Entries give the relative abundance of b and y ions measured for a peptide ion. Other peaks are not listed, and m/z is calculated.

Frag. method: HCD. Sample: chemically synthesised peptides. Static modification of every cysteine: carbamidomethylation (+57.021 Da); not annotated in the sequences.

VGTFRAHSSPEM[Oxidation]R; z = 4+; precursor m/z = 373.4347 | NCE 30
m/z 157.097, intensità 141 <b(2)>
m/z 175.119, intensità 356 <y(1)>
m/z 274.628, intensità 700 <y(4)^2+>
m/z 286.152, intensità 78 <b(8)^3+>
m/z 318.145, intensità 72 <y(5)^2+>
m/z 322.154, intensità 91 <y(2)>
m/z 385.209, intensità 206 <b(7)^2+>
m/z 428.725, intensità 138 <b(8)^2+>
m/z 451.197, intensità 321 <y(3)>
m/z 464.554, intensità 151 <y(12)^3+>
m/z 472.241, intensità 74 <b(9)^2+>
m/z 548.250, intensità 999 <y(4)>
m/z 585.289, intensità 413 <b(11)^2+>
m/z 617.293, intensità 222 <y(10)^2+>
m/z 635.282, intensità 200 <y(5)>
m/z 722.314, intensità 216 <y(6)>

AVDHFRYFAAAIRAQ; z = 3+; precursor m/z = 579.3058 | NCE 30
m/z 147.076, intensità 93 <y(1)>
m/z 171.113, intensità 140 <b(2)>
m/z 218.114, intensità 11 <y(2)>
m/z 279.672, intensità 7 <y(5)^2+>
m/z 286.140, intensità 39 <b(3)>
m/z 363.688, intensità 89 <b(6)^2+>
m/z 374.215, intensità 28 <y(3)>
m/z 423.199, intensità 43 <b(4)>
m/z 445.219, intensità 89 <b(7)^2+>
m/z 487.299, intensità 112 <y(4)>
m/z 518.754, intensità 185 <b(8)^2+>
m/z 554.272, intensità 211 <b(9)^2+>
m/z 558.336, intensità 215 <y(5)>
m/z 570.267, intensità 19 <b(5)>
m/z 583.825, intensità 98 <y(10)^2+>
m/z 589.791, intensità 91 <b(10)^2+>
m/z 625.309, intensità 45 <b(11)^2+>
m/z 629.373, intensità 300 <y(6)>
m/z 657.359, intensità 392 <y(11)^2+>
m/z 681.851, intensità 9 <b(12)^2+>
m/z 700.410, intensità 215 <y(7)>
m/z 725.889, intensità 417 <y(12)^2+>
m/z 783.402, intensità 999 <y(13)^2+>
m/z 832.936, intensità 46 <y(14)^2+>
m/z 847.478, intensità 38 <y(8)>
m/z 889.432, intensità 21 <b(7)>
m/z 1010.542, intensità 26 <y(9)>
m/z 1036.500, intensità 23 <b(8)>
m/z 1107.537, intensità 16 <b(9)>
m/z 1178.574, intensità 11 <b(10)>

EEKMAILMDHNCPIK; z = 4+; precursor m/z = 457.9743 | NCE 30
m/z 147.113, intensità 396 <y(1)>
m/z 260.197, intensità 92 <y(2)>
m/z 357.250, intensità 165 <y(3)>
m/z 384.695, intensità 253 <y(6)^2+>
m/z 442.208, intensità 423 <y(7)^2+>
m/z 507.728, intensità 889 <y(8)^2+>
m/z 517.280, intensità 84 <y(4)>
m/z 564.270, intensità 999 <y(9)^2+>
m/z 589.265, intensità 223 <b(5)>
m/z 620.812, intensità 109 <y(10)^2+>
m/z 631.323, intensità 245 <y(5)>
m/z 656.331, intensità 172 <y(11)^2+>
m/z 702.349, intensità 38 <b(6)>
m/z 768.382, intensità 185 <y(6)>
m/z 883.409, intensità 364 <y(7)>
m/z 1014.450, intensità 129 <y(8)>